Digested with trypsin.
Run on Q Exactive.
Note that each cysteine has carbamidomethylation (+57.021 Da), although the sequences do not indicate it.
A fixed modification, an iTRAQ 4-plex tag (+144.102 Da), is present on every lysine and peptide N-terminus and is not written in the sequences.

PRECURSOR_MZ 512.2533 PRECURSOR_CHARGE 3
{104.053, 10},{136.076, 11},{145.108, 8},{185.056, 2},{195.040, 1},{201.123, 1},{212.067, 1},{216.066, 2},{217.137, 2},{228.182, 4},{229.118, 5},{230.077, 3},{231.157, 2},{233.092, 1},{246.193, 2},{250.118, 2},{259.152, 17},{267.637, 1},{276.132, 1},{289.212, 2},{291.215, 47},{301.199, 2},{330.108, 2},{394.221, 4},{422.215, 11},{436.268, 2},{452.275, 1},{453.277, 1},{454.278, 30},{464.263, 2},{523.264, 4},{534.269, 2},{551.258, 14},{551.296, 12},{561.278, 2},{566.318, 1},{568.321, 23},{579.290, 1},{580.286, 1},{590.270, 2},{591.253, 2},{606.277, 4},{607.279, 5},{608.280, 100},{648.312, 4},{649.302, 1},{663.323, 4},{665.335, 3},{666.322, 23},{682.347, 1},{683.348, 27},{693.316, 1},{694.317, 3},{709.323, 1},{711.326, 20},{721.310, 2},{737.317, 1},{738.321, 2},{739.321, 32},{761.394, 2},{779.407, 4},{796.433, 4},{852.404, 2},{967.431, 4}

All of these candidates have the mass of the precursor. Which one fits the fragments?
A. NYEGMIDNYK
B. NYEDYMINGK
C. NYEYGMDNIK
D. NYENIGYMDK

Choose A, NYEGMIDNYK. b and y ions that find a matching peak: 12 for A, 4 for B, 4 for C and 4 for D.

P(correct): 0.99
Fragment matches: 608.280 [b4]; 291.215 [y1]; 739.321 [b5]; 454.278 [y2]; 683.348 [y4]; 568.321 [y3]; 666.322 [y4-17]; 711.326 [a5]; 259.152 [b1]; 551.258 [b3]; 551.296 [y3-17]; 422.215 [b2]; 136.076 [immonium Y]; 104.053 [immonium M]; 145.108 [tag ion]; 229.118 [int(ID)]; 394.221 [a2]; 779.407 [y5-17]; 967.431 [b7]; 796.433 [y5]; 523.264 [a3]; 230.077 [int(DN)]; 665.335 [y4-18]; 590.270 [b4-18]; 436.268 [y2-18]; 852.404 [b6]; 231.157 [a1]; 591.253 [b4-17]; 721.310 [b5-18]; 201.123 [int(ID-28)]; 580.286 [a4]